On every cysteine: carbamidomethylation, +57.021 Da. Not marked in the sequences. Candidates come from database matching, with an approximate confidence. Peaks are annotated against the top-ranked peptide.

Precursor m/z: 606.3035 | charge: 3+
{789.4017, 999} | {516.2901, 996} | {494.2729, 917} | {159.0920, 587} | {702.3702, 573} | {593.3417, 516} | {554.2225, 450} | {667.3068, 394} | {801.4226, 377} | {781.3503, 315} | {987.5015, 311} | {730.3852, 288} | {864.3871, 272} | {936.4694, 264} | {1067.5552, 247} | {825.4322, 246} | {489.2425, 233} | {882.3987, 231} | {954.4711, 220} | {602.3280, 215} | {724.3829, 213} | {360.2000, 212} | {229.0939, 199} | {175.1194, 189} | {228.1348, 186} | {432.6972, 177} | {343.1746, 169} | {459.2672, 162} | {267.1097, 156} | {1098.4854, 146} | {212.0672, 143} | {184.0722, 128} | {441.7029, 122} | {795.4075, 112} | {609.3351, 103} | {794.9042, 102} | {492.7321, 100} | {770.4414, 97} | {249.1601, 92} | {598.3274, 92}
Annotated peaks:
175.1194  y1
212.0672  b2-NH3
229.0939  b2
494.2729  y4
593.3417  y5
598.3274  y10++
724.3829  y6
794.9042  y13++
795.4075  y13++ isotope
825.4322  y7
936.4694  y8-H2O
954.4711  y8
1067.5552  y9
Proposed peptide: NNTEYKLETMVGVYR [99%]
Theoretical neutral mass: 1815.8825 Da | Matched intensity: 30% | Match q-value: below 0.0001 | Neutral mass: 1815.889 Da | Order not shown by the fragments: T3-Y5, G12-Y14

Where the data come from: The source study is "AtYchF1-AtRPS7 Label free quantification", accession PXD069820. The sample analysed here came from Arabidopsis thaliana. Experimental condition: material: whole seedlings; time: 11 days old. Proteolysis: trypsin. MS/MS on Orbitrap Fusion Lumos, fragmentation by HCD.